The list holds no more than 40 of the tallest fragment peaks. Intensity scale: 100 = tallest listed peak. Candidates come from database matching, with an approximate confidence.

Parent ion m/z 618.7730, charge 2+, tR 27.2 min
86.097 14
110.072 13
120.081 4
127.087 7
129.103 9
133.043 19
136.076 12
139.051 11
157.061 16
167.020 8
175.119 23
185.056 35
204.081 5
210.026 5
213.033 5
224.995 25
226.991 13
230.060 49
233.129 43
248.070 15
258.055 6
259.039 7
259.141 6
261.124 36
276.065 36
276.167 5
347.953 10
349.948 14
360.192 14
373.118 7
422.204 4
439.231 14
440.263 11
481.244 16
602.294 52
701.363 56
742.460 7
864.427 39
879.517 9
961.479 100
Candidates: {"C(cam)DPYVYYTR": "almost certain, 99%"}
Mods: carbamidomethylation on C1 | Formula: C56H77N13O17S | Precursor mass error: +2.7 ppm | Explained intensity: 65% | Source protein: Indoleamine 2,3-dioxygenase (NITINOP_1554, A0A0S4KQ16) | Position in protein: 220-228 | Protein's organism: Candidatus Nitrospira | Neutral mass: 1235.531 Da | Residues the ladder does not order: C1-D2
Ions assigned: a1 = 133.043; immonium Y = 136.076; y1 = 175.119; int(PY-CO) = 233.129; a2 = 248.070; b2-H2O = 258.055; y2-NH3 = 259.141; int(PY) = 261.124; b2 = 276.065; y2 = 276.167; int(PYV) = 360.192; b3 = 373.118; y3-NH3 = 422.204; y3 = 439.231; y7(2+) = 481.244; y4 = 602.294; y5 = 701.363; y6 = 864.427; y7 = 961.479

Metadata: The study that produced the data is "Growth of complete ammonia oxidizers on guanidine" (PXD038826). The sample was prepared from Candidatus Nitrospira inopinata. Enzymatic digestion was performed using trypsin. Instrument: Q Exactive HF; fragmentation: HCD.